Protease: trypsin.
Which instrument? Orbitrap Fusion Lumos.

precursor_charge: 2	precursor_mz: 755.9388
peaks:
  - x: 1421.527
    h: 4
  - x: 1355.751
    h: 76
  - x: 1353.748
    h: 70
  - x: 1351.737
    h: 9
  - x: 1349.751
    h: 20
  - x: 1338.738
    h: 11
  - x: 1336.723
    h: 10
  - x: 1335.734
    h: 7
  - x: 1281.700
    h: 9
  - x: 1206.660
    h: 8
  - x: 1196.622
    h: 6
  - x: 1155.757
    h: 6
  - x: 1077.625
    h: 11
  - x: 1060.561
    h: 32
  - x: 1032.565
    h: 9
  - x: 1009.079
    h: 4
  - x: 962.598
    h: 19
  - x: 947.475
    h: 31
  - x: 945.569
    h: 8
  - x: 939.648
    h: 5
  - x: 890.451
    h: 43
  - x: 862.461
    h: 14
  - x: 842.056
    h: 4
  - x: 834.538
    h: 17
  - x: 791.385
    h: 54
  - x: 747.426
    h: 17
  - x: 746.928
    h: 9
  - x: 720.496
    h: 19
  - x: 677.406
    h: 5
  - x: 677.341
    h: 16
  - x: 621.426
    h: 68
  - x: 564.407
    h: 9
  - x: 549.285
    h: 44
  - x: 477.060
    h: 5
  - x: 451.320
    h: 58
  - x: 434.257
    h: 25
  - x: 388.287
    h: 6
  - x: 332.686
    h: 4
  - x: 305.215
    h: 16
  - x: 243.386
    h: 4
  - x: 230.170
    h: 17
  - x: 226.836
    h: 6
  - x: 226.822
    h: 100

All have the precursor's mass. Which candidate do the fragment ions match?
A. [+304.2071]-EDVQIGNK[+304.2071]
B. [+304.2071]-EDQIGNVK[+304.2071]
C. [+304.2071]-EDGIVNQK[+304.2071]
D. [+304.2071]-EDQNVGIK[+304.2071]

D.

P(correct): 99%
Peak annotations:
451.320,y1
564.407,y2
621.426,y3
720.496,y4
834.538,y5
962.598,y6
1077.625,y7
434.257,b1
549.285,b2
677.341,b3
791.385,b4
890.451,b5
947.475,b6
1060.561,b7
945.569,y6-NH3
862.461,a5
1032.565,a7
746.928,precursor-H2O²⁺
747.426,precursor-NH3²⁺
305.215,cleaved tag